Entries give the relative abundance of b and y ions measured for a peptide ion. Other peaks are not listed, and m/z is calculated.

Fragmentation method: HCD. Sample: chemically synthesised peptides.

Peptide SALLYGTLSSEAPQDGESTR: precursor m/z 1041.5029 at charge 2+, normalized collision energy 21
<peaks>
pic 175.119 / 4 [y1],
pic 272.160 / 22 [b3],
pic 276.167 / 2 [y2],
pic 363.199 / 15 [y3],
pic 385.245 / 21 [b4],
pic 492.241 / 3 [y4],
pic 548.308 / 15 [b5],
pic 605.329 / 5 [b6],
pic 664.290 / 5 [y6],
pic 706.377 / 10 [b7],
pic 767.853 / 3 [y15(2+)],
pic 792.348 / 2 [y7],
pic 819.461 / 14 [b8],
pic 849.384 / 11 [y16(2+)],
pic 889.401 / 100 [y8],
pic 905.926 / 5 [y17(2+)],
pic 906.493 / 17 [b9],
pic 960.438 / 40 [y9],
pic 962.468 / 6 [y18(2+)],
pic 993.525 / 3 [b10],
pic 1089.481 / 15 [y10],
pic 1122.568 / 7 [b11],
pic 1176.513 / 28 [y11],
pic 1193.605 / 26 [b12],
pic 1263.545 / 48 [y12],
pic 1376.629 / 15 [y13],
pic 1477.677 / 7 [y14],
pic 1533.743 / 2 [b15],
pic 1534.698 / 27 [y15]
</peaks>

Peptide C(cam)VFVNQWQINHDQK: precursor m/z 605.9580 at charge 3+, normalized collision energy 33
<peaks>
pic 147.113 / 47 [y1],
pic 260.106 / 100 [b2],
pic 264.132 / 6 [y4(2+)],
pic 275.171 / 48 [y2],
pic 321.154 / 4 [y5(2+)],
pic 390.198 / 24 [y3],
pic 407.175 / 46 [b3],
pic 441.725 / 2 [y7(2+)],
pic 506.243 / 12 [b4],
pic 527.257 / 36 [y4],
pic 534.765 / 10 [y8(2+)],
pic 598.794 / 5 [y9(2+)],
pic 620.286 / 7 [b5],
pic 641.300 / 59 [y5],
pic 655.815 / 45 [y10(2+)],
pic 705.350 / 26 [y11(2+)],
pic 748.345 / 16 [b6],
pic 754.384 / 58 [y6],
pic 778.884 / 51 [y12(2+)],
pic 828.418 / 4 [y13(2+)],
pic 882.443 / 37 [y7],
pic 1062.483 / 2 [b8],
pic 1068.522 / 48 [y8],
pic 1196.581 / 6 [y9],
pic 1310.624 / 17 [y10]
</peaks>

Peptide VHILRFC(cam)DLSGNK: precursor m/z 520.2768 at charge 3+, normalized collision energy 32
<peaks>
pic 147.113 / 16 [y1],
pic 237.135 / 64 [b2],
pic 261.156 / 6 [y2],
pic 310.206 / 1 [b5(2+)],
pic 318.177 / 6 [y3],
pic 350.219 / 10 [b3],
pic 405.209 / 8 [y4],
pic 518.293 / 12 [y5],
pic 521.269 / 12 [b8(2+)],
pic 548.764 / 3 [y9(2+)],
pic 577.811 / 3 [b9(2+)],
pic 605.306 / 38 [y10(2+)],
pic 621.327 / 1 [b10(2+)],
pic 633.320 / 3 [y6],
pic 649.837 / 1 [b11(2+)],
pic 661.848 / 100 [y11(2+)],
pic 730.377 / 14 [y12(2+)],
pic 793.351 / 1 [y7],
pic 940.419 / 3 [y8],
pic 1041.530 / 5 [b8]
</peaks>

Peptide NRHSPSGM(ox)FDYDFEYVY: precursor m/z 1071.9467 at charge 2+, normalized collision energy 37
<peaks>
pic 182.081 / 8 [y1],
pic 271.151 / 28 [b2],
pic 281.150 / 5 [y2],
pic 408.210 / 18 [b3],
pic 442.196 / 27 [b8(2+)],
pic 495.242 / 52 [b4],
pic 515.730 / 4 [b9(2+)],
pic 573.243 / 58 [b10(2+)],
pic 592.295 / 4 [b5],
pic 654.775 / 6 [b11(2+)],
pic 679.327 / 6 [b6],
pic 712.288 / 100 [b12(2+)],
pic 785.823 / 21 [b13(2+)],
pic 850.344 / 29 [b14(2+)],
pic 883.384 / 7 [b8],
pic 1145.479 / 22 [b10]
</peaks>

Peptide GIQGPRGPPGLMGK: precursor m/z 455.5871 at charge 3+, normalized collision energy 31
<peaks>
pic 147.113 / 23 [y1],
pic 171.113 / 22 [b2],
pic 204.134 / 40 [y2],
pic 299.171 / 5 [b3],
pic 335.175 / 25 [y3],
pic 356.193 / 1 [b4],
pic 382.214 / 1 [b8(2+)],
pic 430.741 / 5 [b9(2+)],
pic 448.259 / 4 [y4],
pic 505.280 / 19 [y5],
pic 505.284 / 19 [y10(2+)],
pic 533.795 / 77 [y11(2+)],
pic 597.824 / 100 [y12(2+)],
pic 602.333 / 15 [y6],
pic 609.347 / 1 [b6],
pic 666.368 / 3 [b7],
pic 756.407 / 5 [y8],
pic 860.474 / 16 [b9]
</peaks>

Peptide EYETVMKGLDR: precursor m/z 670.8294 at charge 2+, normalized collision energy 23
<peaks>
pic 175.119 / 37 [y1],
pic 290.146 / 5 [y2],
pic 293.113 / 18 [b2],
pic 403.230 / 4 [y3],
pic 422.156 / 18 [b3],
pic 460.251 / 100 [y4],
pic 460.255 / 100 [y8(2+)],
pic 523.203 / 10 [b4],
pic 524.776 / 61 [y9(2+)],
pic 588.346 / 39 [y5],
pic 606.308 / 49 [y10(2+)],
pic 622.272 / 21 [b5],
pic 719.387 / 85 [y6],
pic 753.312 / 5 [b6],
pic 818.455 / 35 [y7],
pic 919.503 / 46 [y8],
pic 1048.546 / 30 [y9],
pic 1166.540 / 38 [b10]
</peaks>